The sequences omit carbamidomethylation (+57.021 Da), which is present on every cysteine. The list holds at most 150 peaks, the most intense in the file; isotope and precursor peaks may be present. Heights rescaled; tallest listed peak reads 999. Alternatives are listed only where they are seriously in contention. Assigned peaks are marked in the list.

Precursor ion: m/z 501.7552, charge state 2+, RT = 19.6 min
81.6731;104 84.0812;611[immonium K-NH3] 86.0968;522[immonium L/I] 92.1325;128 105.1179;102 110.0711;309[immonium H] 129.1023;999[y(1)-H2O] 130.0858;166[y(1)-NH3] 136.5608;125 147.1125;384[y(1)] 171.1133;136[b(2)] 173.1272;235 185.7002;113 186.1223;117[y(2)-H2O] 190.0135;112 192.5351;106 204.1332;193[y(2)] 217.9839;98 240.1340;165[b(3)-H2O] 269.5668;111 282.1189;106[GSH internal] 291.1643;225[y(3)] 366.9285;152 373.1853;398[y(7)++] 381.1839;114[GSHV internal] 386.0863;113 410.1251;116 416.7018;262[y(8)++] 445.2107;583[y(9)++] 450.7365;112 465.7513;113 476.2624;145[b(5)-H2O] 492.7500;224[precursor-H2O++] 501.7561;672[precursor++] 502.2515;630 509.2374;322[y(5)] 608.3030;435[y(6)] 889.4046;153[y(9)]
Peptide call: IGSHVSMSGK (0.99)
PTMs: none
Chemical formula: C41H71N13O14S
Calculated monoisotopic mass: 1001.4964 Da
Precursor error: -0.6 ppm
Intensity explained: 75%
Bonds covered: 8 of 9
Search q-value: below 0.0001
Stretches of unproven order: S6-M7

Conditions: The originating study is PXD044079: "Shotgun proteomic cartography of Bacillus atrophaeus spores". The sample was prepared from Bacillus atrophaeus ATCC 9372. Sample details: strain: ATCC 9372; material: spores; extract: SDS-PAGE single band, trypsin digest. Proteins were proteolysed with trypsin. The instrument in this experiment was Q Exactive HF.